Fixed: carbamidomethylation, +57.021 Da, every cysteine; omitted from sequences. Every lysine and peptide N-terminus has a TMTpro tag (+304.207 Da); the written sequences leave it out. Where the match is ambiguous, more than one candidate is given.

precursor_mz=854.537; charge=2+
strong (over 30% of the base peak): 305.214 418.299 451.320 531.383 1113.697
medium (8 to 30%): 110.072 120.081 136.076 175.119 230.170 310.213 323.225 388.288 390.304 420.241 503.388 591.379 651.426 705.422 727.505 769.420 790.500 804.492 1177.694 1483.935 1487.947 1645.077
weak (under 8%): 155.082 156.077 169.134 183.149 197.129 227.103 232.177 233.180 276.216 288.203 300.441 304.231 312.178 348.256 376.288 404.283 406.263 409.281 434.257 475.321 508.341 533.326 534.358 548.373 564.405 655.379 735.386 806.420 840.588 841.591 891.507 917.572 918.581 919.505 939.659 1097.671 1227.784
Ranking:
  LIPVLVNGM[Oxidation]K - firm
Molecular formula: C66[13C]14H140N14[15N]4O19S | Theoretical neutral mass: 1707.0614 Da | Matched intensity: 55% | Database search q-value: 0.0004 | Observed mass: 1707.059 Da | Stretches of unproven order: P3-V4, G8-M9
Assigned peaks: 418.299 b1, 531.383 b2, 451.320 y1, 1113.697 y8-CH4SO, 305.214 cleaved tag, 390.304 a1, 705.422 y4-CH4SO, 503.388 a2, 591.379 y3-CH4SO, 727.505 b4, 310.213 internal IPV, 804.492 y5-CH4SO, 1177.694 y8, 769.420 y4, 939.659 b6, 534.358 y2-CH4SO, 917.572 y6-CH4SO, 409.281 internal PVLV, 655.379 y3, 840.588 b5

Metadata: Species: Homo sapiens. The digestion used trypsin. Tandem mass spectra were obtained on Q Exactive HF-X. Processing: isotope clusters collapsed and converted to charge 1; other peaks left as measured.